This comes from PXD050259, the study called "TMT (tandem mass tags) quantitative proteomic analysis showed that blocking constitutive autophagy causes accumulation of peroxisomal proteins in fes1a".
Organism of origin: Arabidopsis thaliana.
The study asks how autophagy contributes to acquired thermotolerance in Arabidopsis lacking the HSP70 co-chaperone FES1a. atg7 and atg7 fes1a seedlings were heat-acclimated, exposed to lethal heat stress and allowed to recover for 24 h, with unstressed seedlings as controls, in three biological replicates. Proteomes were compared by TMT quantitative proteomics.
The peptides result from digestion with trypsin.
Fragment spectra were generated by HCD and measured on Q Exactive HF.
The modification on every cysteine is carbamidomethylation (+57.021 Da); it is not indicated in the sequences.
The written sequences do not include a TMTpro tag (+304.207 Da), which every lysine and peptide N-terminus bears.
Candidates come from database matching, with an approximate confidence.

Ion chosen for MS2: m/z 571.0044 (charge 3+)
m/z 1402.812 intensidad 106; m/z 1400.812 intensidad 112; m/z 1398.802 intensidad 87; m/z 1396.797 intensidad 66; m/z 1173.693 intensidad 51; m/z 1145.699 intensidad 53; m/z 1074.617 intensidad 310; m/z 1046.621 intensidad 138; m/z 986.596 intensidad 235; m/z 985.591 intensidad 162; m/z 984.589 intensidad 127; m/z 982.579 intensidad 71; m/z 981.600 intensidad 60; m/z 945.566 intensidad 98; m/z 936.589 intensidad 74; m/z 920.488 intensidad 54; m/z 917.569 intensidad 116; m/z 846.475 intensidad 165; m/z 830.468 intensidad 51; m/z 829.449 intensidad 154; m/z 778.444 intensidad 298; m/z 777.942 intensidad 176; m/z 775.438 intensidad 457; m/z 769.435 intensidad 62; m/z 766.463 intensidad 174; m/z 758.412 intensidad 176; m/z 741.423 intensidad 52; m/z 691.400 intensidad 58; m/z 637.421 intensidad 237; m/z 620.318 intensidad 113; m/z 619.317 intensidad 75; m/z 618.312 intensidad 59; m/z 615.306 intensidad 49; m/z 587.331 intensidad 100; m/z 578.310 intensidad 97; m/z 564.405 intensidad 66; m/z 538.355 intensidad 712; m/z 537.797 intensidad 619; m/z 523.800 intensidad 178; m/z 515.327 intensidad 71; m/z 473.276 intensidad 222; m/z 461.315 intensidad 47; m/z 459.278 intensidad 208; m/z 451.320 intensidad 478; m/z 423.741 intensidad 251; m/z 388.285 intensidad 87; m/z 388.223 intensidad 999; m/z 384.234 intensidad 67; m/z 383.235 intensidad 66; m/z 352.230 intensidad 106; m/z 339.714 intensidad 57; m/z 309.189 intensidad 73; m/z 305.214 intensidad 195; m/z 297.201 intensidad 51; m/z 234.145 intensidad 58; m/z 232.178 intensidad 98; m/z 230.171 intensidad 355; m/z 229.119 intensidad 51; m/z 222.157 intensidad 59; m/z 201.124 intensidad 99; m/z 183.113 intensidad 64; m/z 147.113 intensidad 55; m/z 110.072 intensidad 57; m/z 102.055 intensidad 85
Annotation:
451.320 → y1 +K
538.355 → y2 +S
637.421 → y3 +V
766.463 → y4 +E
461.315 → b1 +R
775.438 → b5
388.223 → b5(2+)
846.475 → b6 +A
423.741 → b6(2+)
473.276 → b7(2+) +V
537.797 → b8(2+) +E
587.331 → b9(2+) +V
515.327 → b2-NH3
758.412 → b5-NH3
829.449 → b6-NH3
201.124 → VE-CO internal
229.119 → VE internal
102.055 → Imm-E
305.214 → cleaved tag
Likeliest peptide: RAAGDAVEVSK (0.99)
Monoisotopic mass: 1709.9921 Da
Mass error: -0.4 ppm
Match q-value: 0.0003
Observed mass: 1709.991 Da
Order taken from the database: A2-D5